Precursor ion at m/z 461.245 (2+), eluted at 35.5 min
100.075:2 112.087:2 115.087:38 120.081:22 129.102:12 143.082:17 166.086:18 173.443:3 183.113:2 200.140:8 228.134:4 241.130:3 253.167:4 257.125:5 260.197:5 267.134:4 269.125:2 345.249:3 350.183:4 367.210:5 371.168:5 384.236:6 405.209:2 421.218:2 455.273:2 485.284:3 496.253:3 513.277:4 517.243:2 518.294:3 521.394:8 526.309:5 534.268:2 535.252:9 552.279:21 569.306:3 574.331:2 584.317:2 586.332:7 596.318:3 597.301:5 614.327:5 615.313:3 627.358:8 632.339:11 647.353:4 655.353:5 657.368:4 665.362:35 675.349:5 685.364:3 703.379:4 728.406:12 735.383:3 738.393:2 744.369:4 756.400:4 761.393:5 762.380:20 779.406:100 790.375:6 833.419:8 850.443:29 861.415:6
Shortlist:
#1 AANLRETF 0.99
PTMs: none
Elemental formula: C40H64N12O13
Matched intensity: 73%
Bonds covered: 7 of 7
From protein: Caspase-3 (CASP3, P42574)
Residues: 71-78
Species: Homo sapiens
Order not shown by the fragments: none
Matched peaks: 166.086 y1 | 267.134 y2 | 552.279 y4 | 665.362 y5 | 779.406 y6 | 850.443 y7 | 143.082 b2 | 257.125 b3 | 526.309 b5 | 655.353 b6 | 756.400 b7 | 534.268 y4-H2O | 535.252 y4-NH3 | 647.353 y5-H2O | 761.393 y6-H2O | 762.380 y6-NH3 | 833.419 y7-NH3 | 738.393 b7-H2O | 115.087 a2 | 627.358 a6 | 728.406 a7 | 200.140 int(NL-CO) | 228.134 int(NL) | 384.236 int(NLR) | 455.273 int(ANLR) | 513.277 int(NLRE) | 112.087 imm. R-NH3 | 120.081 imm. F

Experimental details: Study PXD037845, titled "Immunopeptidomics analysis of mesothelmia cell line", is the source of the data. Taxonomy: Homo sapiens. Keep in mind that nobody digested this sample with a protease before measuring it. Mass spectrometer used: Orbitrap Fusion.